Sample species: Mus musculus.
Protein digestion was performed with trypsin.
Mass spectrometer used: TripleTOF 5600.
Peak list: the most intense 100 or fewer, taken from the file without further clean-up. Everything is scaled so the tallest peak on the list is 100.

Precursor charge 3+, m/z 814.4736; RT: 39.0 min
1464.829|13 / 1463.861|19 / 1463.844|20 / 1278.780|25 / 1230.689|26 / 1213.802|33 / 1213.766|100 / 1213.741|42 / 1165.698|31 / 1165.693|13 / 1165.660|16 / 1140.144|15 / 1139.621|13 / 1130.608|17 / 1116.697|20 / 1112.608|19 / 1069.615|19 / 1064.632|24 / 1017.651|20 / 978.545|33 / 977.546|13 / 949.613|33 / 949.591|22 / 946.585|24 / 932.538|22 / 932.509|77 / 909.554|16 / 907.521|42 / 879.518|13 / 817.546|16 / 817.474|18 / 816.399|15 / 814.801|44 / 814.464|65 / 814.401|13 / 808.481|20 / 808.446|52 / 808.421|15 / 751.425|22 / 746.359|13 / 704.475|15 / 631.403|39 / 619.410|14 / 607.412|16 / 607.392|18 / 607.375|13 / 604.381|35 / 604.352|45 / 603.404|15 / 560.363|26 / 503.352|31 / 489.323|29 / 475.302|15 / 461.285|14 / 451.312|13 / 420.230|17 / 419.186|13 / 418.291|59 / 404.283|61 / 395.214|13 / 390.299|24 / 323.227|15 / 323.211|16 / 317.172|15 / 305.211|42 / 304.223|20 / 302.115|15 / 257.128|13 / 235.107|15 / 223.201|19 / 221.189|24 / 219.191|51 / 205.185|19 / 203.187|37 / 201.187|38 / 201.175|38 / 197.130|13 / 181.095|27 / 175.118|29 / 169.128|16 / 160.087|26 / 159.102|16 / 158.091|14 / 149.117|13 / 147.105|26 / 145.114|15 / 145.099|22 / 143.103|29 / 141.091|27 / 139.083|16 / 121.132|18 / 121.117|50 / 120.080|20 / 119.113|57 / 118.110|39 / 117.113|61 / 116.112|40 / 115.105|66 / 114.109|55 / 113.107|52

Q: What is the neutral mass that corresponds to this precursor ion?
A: 2440.399 Da, i.e. (m/z − 1.00728) × 3.

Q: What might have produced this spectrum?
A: (itraq8)-LADFGVAGQLTDTQIK(itraq8)R
Confidence: 90%

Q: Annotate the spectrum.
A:
113.107 reporter ion
114.109 reporter ion
115.105 reporter ion
116.112 reporter ion
117.113 reporter ion
118.110 reporter ion
119.113 reporter ion
121.117 reporter ion
158.091 y1-NH3
175.118 y1
305.211 cleaved tag
390.299 a1
418.291 b1
475.302 y5(2+)
489.323 b2
604.352 b3
607.412 y2
751.425 b4
808.446 b5
808.481 parent-H2O(3+)
814.464 parent(3+)
814.801 parent(3+)+i
817.474 y12(2+)
879.518 a6
907.521 b6
949.613 y5
978.545 b7
1064.632 y6
1165.693 y7
1278.780 y8
1463.844 y10

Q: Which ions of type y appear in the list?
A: y1, y2, y5, y6, y7, y8, y10 and y12.

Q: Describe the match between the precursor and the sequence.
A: Theoretical m/z 814.4706; mass error +3.7 ppm.